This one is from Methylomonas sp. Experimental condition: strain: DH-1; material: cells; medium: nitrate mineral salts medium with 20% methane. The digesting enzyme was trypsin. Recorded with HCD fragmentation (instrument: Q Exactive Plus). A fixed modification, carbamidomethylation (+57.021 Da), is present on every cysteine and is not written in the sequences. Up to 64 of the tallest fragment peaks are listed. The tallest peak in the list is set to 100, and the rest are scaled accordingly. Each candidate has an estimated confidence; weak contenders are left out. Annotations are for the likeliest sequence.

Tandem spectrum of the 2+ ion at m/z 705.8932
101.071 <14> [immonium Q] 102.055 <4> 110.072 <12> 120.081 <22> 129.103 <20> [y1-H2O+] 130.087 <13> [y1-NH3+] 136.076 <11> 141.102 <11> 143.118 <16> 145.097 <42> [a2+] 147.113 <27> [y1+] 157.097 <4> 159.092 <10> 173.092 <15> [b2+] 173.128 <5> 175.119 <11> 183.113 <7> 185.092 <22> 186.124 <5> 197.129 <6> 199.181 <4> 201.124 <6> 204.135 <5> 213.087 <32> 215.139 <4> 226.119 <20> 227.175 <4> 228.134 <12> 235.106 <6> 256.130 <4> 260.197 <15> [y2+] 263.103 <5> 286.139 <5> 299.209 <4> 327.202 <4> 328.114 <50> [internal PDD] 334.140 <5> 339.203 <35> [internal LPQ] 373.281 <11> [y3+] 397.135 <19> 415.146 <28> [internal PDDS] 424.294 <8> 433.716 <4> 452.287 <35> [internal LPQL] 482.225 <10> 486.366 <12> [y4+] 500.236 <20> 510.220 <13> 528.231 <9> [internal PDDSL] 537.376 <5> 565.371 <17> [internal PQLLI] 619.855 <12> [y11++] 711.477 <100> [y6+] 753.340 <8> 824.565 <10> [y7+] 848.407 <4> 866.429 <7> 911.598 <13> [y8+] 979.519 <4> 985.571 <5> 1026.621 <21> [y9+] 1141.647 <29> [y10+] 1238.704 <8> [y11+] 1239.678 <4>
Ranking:
1. TAPDDSLPQLLIK (99%)
Mods: none
Calculated monoisotopic mass: 1409.7766 Da
Share of listed intensity explained: 59%
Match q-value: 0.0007
From protein: Type II secretion system protein E (A1507_12275, A0A177NGJ0)
Order not shown by the fragments: T1-A2, P8-Q9